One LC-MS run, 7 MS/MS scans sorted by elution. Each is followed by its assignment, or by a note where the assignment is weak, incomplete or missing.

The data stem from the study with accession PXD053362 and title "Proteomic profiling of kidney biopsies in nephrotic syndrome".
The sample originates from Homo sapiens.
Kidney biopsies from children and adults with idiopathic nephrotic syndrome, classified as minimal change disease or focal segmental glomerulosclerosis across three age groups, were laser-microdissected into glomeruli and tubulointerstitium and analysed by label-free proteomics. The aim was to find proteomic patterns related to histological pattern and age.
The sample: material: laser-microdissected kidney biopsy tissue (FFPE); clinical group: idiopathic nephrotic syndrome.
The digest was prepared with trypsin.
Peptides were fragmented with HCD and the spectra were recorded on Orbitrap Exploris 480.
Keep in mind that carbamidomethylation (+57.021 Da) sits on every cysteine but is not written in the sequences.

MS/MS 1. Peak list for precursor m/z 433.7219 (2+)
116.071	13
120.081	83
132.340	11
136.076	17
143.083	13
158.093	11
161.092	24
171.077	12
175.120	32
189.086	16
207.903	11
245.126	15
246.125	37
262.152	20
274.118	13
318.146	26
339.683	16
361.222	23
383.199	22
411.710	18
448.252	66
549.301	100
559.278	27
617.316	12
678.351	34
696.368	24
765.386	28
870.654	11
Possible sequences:
1. TS[-18.0106]FTSVSR: 70%
2. T[-18.0106]SFTSVSR: 15%
The site of the modification is ambiguous.
Peak annotations for the first candidate:
116.071	13 (?)
120.081	83 (Imm-F)
132.340	11 (?)
136.076	17 (?)
143.083	13 (a2)
158.093	11 (y1-17)
161.092	24 (internal TS-28)
171.077	12 (b2)
175.120	32 (y1)
189.086	16 (internal TS)
207.903	11 (?)
245.126	15 (y2-17)
246.125	37 (?)
262.152	20 (y2)
274.118	13 (?)
318.146	26 (b3)
339.683	16 (y6-18^2+)
361.222	23 (y3)
383.199	22 (y7^2+)
411.710	18 (?)
448.252	66 (y4)
549.301	100 (y5)
559.278	27 (?)
617.316	12 (?)
678.351	34 (?)
696.368	24 (y6)
765.386	28 (y7)
870.654	11 (?)

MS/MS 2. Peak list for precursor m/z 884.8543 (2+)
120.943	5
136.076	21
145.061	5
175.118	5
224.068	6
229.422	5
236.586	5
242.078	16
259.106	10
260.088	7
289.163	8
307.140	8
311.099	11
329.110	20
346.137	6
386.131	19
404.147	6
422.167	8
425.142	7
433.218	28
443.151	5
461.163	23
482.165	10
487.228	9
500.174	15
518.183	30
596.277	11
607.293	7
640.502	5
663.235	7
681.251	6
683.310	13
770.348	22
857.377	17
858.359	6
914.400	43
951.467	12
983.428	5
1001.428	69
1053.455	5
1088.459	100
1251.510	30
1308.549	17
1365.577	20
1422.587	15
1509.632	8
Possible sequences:
1. GSS[+27.9949]SGGGYSSGSSSYGSGGR: 50%
2. [+27.9949]-GSSSGGGYSSGSSSYGSGGR: 30%
3. GS[+27.9949]SSGGGYSSGSSSYGSGGR: 10%
The site of the modification is ambiguous.
Peak annotations for the first candidate:
120.943	5 (?)
136.076	21 (Imm-Y)
145.061	5 (b2)
175.118	5 (y1)
224.068	6 (?)
229.422	5 (?)
236.586	5 (?)
242.078	16 (b3-18)
259.106	10 (internal SGGG)
260.088	7 (b3)
289.163	8 (y3)
307.140	8 (?)
311.099	11 (?)
329.110	20 (b4-18)
346.137	6 (?)
386.131	19 (b5-18)
404.147	6 (b5)
422.167	8 (?)
425.142	7 (?)
433.218	28 (y5)
443.151	5 (b6-18)
461.163	23 (b6)
482.165	10 (?)
487.228	9 (?)
500.174	15 (b7-18)
518.183	30 (b7)
596.277	11 (y6)
607.293	7 (?)
640.502	5 (?)
663.235	7 (b8-18)
681.251	6 (b8)
683.310	13 (y7)
770.348	22 (y8)
857.377	17 (y9)
858.359	6 (?)
914.400	43 (y10)
951.467	12 (?)
983.428	5 (y11-18)
1001.428	69 (y11)
1053.455	5 (?)
1088.459	100 (y12)
1251.510	30 (y13)
1308.549	17 (y14)
1365.577	20 (y15)
1422.587	15 (y16)
1509.632	8 (y17)

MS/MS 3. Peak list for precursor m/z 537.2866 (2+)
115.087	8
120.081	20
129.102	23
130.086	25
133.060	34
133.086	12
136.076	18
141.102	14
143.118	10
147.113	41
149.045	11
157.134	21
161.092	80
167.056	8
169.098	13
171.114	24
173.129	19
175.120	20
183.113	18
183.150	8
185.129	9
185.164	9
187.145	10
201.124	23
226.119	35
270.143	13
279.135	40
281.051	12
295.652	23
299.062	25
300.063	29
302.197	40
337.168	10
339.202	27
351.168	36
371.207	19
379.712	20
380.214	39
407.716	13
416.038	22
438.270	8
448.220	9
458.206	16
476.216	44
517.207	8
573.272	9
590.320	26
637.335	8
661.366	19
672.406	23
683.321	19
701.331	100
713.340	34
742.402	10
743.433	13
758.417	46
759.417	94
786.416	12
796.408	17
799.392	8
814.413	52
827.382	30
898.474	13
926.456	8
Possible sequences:
1. ALM[+15.9949]GSPQLVAA: 99%
Peak annotations:
115.087	8 (?)
120.081	20 (?)
129.102	23 (?)
130.086	25 (?)
133.060	34 (?)
133.086	12 (?)
136.076	18 (?)
141.102	14 (?)
143.118	10 (?)
147.113	41 (?)
149.045	11 (?)
157.134	21 (a2)
161.092	80 (y2)
167.056	8 (?)
169.098	13 (?)
171.114	24 (?)
173.129	19 (?)
175.120	20 (?)
183.113	18 (?)
183.150	8 (?)
185.129	9 (b2)
185.164	9 (?)
187.145	10 (?)
201.124	23 (?)
226.119	35 (?)
270.143	13 (?)
279.135	40 (?)
281.051	12 (?)
295.652	23 (?)
299.062	25 (?)
300.063	29 (?)
302.197	40 (?)
337.168	10 (?)
339.202	27 (internal PQL)
351.168	36 (?)
371.207	19 (?)
379.712	20 (?)
380.214	39 (?)
407.716	13 (?)
416.038	22 (?)
438.270	8 (internal PQLV)
448.220	9 (a5)
458.206	16 (b5-18)
476.216	44 (b5)
517.207	8 (?)
573.272	9 (b6)
590.320	26 (?)
637.335	8 (b7-64)
661.366	19 (?)
672.406	23 (?)
683.321	19 (b7-18)
701.331	100 (b7)
713.340	34 (?)
742.402	10 (y8)
743.433	13 (?)
758.417	46 (?)
759.417	94 (?)
786.416	12 (a8)
796.408	17 (b8-18)
799.392	8 (?)
814.413	52 (b8)
827.382	30 (?)
898.474	13 (?)
926.456	8 (?)

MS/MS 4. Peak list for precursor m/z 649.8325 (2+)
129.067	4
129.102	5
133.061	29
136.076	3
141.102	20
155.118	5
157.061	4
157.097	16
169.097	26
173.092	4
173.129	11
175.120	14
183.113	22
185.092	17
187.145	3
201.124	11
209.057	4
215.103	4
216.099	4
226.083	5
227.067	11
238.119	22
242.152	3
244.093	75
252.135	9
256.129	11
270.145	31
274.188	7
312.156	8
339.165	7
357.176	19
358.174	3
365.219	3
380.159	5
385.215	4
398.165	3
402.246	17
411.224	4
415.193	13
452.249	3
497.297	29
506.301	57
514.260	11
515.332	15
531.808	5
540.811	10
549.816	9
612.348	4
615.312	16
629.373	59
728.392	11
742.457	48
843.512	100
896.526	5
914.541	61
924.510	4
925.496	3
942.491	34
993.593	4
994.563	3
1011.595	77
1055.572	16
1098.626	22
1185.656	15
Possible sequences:
1. DQIVDLTVGN[-17.0265]NK: 40%
2. DQIVDLTVGNN[-17.0265]K: 35%
The site of the modification is ambiguous.
Peak annotations for the first candidate:
129.067	4 (?)
129.102	5 (y1-18)
133.061	29 (?)
136.076	3 (?)
141.102	20 (?)
155.118	5 (?)
157.061	4 (?)
157.097	16 (?)
169.097	26 (?)
173.092	4 (?)
173.129	11 (?)
175.120	14 (?)
183.113	22 (?)
185.092	17 (?)
187.145	3 (?)
201.124	11 (?)
209.057	4 (?)
215.103	4 (?)
216.099	4 (a2)
226.083	5 (b2-18)
227.067	11 (b2-17)
238.119	22 (?)
242.152	3 (?)
244.093	75 (b2)
252.135	9 (?)
256.129	11 (?)
270.145	31 (?)
274.188	7 (?)
312.156	8 (?)
339.165	7 (b3-18)
357.176	19 (b3)
358.174	3 (y3)
365.219	3 (?)
380.159	5 (?)
385.215	4 (?)
398.165	3 (y4-17)
402.246	17 (?)
411.224	4 (?)
415.193	13 (y4)
452.249	3 (?)
497.297	29 (?)
506.301	57 (?)
514.260	11 (y5)
515.332	15 (?)
531.808	5 (?)
540.811	10 (?)
549.816	9 (?)
612.348	4 (?)
615.312	16 (y6)
629.373	59 (?)
728.392	11 (y7)
742.457	48 (?)
843.512	100 (?)
896.526	5 (?)
914.541	61 (?)
924.510	4 (?)
925.496	3 (?)
942.491	34 (y9)
993.593	4 (?)
994.563	3 (?)
1011.595	77 (?)
1055.572	16 (y10)
1098.626	22 (?)
1185.656	15 (?)

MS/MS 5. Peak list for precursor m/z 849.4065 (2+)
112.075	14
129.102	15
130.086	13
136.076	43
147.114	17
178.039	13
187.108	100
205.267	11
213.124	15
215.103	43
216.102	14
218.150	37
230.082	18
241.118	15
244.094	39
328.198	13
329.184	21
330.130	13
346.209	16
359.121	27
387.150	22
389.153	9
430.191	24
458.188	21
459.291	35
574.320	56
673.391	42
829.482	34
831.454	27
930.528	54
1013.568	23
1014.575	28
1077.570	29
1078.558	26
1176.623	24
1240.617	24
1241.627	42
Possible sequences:
1. DVDGAYM[+15.9949]TK[+27.9949]VDLQAK: 90%
Peak annotations:
112.075	14 (?)
129.102	15 (y1-18)
130.086	13 (y1-17)
136.076	43 (Imm-Y)
147.114	17 (y1)
178.039	13 (?)
187.108	100 (a2)
205.267	11 (?)
213.124	15 (?)
215.103	43 (b2)
216.102	14 (?)
218.150	37 (y2)
230.082	18 (?)
241.118	15 (?)
244.094	39 (internal DGA)
328.198	13 (y3-18)
329.184	21 (y3-17)
330.130	13 (b3)
346.209	16 (y3)
359.121	27 (?)
387.150	22 (b4)
389.153	9 (?)
430.191	24 (a5)
458.188	21 (b5)
459.291	35 (y4)
574.320	56 (y5)
673.391	42 (y6)
829.482	34 (y7)
831.454	27 (?)
930.528	54 (y8)
1013.568	23 (y9-64)
1014.575	28 (y9-64 isotope)
1077.570	29 (y9)
1078.558	26 (?)
1176.623	24 (y10-64)
1240.617	24 (y10)
1241.627	42 (?)

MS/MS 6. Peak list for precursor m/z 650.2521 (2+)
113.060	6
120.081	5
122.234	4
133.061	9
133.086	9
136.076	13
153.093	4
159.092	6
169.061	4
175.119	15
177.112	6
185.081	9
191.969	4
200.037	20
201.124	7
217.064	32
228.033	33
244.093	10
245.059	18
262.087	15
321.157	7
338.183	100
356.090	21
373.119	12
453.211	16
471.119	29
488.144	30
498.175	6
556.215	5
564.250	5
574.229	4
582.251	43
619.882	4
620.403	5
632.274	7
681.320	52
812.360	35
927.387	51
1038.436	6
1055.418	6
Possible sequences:
1. N[-17.0265]M[+15.9949]QDMVEDYR: 40%
2. NM[+15.9949]Q[-17.0265]DMVEDYR: 35%
The site of the modification is ambiguous.
Peak annotations for the first candidate:
113.060	6 (?)
120.081	5 (?)
122.234	4 (?)
133.061	9 (?)
133.086	9 (?)
136.076	13 (Imm-Y)
153.093	4 (?)
159.092	6 (?)
169.061	4 (?)
175.119	15 (y1)
177.112	6 (?)
185.081	9 (?)
191.969	4 (?)
200.037	20 (?)
201.124	7 (?)
217.064	32 (a2)
228.033	33 (b2-17)
244.093	10 (internal QD)
245.059	18 (b2)
262.087	15 (?)
321.157	7 (y2-17)
338.183	100 (y2)
356.090	21 (b3-17)
373.119	12 (b3)
453.211	16 (y3)
471.119	29 (b4-17)
488.144	30 (b4)
498.175	6 (?)
556.215	5 (?)
564.250	5 (?)
574.229	4 (?)
582.251	43 (y4)
619.882	4 (?)
620.403	5 (?)
632.274	7 (?)
681.320	52 (y5)
812.360	35 (y6)
927.387	51 (y7)
1038.436	6 (?)
1055.418	6 (?)

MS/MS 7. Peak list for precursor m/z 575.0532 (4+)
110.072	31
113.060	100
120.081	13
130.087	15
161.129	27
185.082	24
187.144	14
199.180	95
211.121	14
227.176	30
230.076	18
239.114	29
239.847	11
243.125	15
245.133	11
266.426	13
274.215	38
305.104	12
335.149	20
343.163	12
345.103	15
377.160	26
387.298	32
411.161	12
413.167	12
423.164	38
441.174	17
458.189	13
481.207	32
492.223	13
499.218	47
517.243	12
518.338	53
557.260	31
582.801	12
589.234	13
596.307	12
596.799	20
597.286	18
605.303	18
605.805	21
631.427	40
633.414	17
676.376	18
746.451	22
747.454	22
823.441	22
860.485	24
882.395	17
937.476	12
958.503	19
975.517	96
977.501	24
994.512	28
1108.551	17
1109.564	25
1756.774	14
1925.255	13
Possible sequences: none found